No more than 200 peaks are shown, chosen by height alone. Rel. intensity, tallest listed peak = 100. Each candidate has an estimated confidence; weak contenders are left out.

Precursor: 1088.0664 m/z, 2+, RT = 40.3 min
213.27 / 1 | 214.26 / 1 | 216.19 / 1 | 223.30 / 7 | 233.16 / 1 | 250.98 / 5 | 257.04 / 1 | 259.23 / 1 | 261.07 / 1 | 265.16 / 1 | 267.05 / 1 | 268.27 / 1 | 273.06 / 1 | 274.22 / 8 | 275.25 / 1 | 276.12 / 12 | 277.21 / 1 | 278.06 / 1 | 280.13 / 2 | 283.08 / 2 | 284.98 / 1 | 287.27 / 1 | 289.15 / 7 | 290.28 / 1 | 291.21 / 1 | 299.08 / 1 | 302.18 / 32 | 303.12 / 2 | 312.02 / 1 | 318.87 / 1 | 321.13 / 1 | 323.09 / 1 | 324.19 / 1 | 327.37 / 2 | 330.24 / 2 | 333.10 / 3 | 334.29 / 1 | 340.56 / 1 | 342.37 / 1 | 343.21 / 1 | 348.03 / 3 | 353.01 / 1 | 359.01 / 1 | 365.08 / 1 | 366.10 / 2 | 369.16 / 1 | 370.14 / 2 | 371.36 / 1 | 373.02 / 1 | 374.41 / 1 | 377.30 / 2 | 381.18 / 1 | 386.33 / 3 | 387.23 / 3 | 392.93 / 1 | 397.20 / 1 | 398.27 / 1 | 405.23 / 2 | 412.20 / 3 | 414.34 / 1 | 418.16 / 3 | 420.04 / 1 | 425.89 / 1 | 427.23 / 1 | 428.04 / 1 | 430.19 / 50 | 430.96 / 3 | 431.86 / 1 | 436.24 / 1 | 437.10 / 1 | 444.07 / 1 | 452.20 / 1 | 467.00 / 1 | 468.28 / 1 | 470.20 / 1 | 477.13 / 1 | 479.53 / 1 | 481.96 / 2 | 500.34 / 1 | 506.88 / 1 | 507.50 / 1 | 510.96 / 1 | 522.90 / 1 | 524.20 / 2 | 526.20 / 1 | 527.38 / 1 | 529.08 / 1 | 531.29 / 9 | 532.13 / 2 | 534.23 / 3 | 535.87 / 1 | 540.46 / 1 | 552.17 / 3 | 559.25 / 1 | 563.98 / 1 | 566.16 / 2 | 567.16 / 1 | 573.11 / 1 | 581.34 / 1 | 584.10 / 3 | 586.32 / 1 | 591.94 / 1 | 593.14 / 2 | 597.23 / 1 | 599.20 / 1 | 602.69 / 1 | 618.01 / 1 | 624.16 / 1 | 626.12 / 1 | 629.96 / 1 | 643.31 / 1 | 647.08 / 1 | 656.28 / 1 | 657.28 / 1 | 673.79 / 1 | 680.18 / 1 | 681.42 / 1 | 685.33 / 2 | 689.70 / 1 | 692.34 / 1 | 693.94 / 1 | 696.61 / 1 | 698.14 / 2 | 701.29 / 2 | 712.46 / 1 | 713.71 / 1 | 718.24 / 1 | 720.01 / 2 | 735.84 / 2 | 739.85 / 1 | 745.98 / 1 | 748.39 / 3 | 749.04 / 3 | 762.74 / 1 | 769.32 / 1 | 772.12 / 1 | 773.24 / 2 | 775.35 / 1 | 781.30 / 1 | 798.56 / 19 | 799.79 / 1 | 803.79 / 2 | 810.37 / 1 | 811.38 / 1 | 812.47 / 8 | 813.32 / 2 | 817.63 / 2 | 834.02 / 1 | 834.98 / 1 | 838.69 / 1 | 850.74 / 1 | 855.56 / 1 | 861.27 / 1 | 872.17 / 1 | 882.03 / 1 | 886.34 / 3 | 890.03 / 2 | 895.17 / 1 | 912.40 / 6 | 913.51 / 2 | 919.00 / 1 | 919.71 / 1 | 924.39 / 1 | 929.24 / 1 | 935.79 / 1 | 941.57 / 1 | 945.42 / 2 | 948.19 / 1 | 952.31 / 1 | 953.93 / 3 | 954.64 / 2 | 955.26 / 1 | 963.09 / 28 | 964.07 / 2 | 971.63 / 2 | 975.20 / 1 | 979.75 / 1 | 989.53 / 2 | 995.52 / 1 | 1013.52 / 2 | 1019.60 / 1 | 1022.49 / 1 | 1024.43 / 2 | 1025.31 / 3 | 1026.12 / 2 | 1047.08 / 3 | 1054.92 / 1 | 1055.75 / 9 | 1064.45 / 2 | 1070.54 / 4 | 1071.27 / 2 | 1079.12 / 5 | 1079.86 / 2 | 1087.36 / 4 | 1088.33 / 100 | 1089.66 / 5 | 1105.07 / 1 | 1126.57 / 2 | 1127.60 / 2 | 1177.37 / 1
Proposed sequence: SYPGFKPGTNTINPAVIEGGR, probability 0.99
Formula: C97H151N27O30
Monoisotopic mass: 2174.1120 Da
Mass error: +2.9 ppm
Matched intensity: 20%
Cleavages seen: 11 of 20
From protein: N-formyl-4-amino-5-aminomethyl-2-methylpyrimidine deformylase (ylmB, O31724)
Neutral mass: 2174.118 Da
Stretches of unproven order: S1-Y2, K6-N10, T11-I12, A15-V16, G19-R21
Peak annotations:
  250.98 b2
  289.15 y3
  348.03 b3
  405.23 b4
  418.16 y4
  524.20 a5
  531.29 y5
  532.13 y5 iso1
  534.23 b5-H2O
  552.17 b5
  701.29 y7
  798.56 y8
  812.47 y16 2+
  912.40 y9
  913.51 y9 iso1
  963.09 y19 2+
  1079.12 prec-H2O 2+
  1126.57 y11

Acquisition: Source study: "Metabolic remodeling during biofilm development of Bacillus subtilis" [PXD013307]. Source organism: Bacillus subtilis subsp. subtilis NCIB 3610 = ATCC 6051 = DSM 10. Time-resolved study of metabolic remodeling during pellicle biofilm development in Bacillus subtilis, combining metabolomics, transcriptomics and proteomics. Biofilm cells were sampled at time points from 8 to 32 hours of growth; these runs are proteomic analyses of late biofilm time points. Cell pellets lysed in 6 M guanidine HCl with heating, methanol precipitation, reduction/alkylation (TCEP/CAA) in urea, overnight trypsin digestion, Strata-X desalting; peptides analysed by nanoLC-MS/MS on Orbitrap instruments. Sample details: strain: NCIB 3610; material: pellicle biofilm cells; time: 32 h. Proteins were digested with trypsin. Spectra were acquired by HCD fragmentation. Fragment m/z values are accurate only to about 0.5.